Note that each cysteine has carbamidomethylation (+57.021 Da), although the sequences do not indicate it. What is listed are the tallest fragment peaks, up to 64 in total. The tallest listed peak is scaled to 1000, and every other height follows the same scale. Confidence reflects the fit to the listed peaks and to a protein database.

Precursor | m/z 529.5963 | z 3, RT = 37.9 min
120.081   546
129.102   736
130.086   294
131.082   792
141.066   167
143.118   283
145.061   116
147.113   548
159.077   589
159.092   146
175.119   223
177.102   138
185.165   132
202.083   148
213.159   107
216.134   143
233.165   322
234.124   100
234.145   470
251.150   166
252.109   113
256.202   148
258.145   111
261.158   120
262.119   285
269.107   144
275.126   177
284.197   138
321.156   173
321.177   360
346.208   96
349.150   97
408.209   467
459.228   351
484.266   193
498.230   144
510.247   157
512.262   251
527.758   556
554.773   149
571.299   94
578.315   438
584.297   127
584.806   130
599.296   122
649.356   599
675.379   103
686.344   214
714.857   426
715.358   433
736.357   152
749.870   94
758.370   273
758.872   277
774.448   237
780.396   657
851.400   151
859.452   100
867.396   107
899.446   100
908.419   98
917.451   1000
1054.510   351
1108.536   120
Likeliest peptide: ASGGFLHHMAGLSSSK [very strong, 99%]
Modified residues: none
Calculated mass: 1585.7671 Da
Matched intensity: 75%
Cleavages seen: 13 of 15
Protein match: Polymerase delta-interacting protein 3 (POLDIP3, Q9BY77)
Residues: 203-218
Organism: Homo sapiens
Stretches of unproven order: G4-F5, G11-L12
Peak annotations: 917.45 -> y9, 131.08 -> a2, 129.10 -> y1-H2O, 780.40 -> y8, 649.36 -> y7, 159.08 -> b2, 527.76 -> y10^2+, 147.11 -> y1, 120.08 -> immonium F, 234.15 -> y2, 408.21 -> y4, 578.32 -> y6, 715.36 -> y14^2+ iso1, 714.86 -> y14^2+, 321.18 -> y3, 459.23 -> y9^2+, 1054.51 -> y10, 233.17 -> internal FL-CO, 130.09 -> y1-NH3, 262.12 -> internal GGF, 758.87 -> y15^2+ iso1, 758.37 -> y15^2+, 686.34 -> y13^2+, 275.13 -> internal HH, 141.07 -> b2-H2O, 251.15 -> internal LH, 202.08 -> internal SGG, 269.11 -> internal HM, 216.13 -> y2-H2O, 584.30 -> y11^2+, 261.16 -> internal FL, 145.06 -> internal SG, 258.15 -> internal GLS, 899.45 -> y9-H2O, 349.15 -> internal SGGF

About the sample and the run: Organism(s): Homo sapiens. Fragmented using HCD.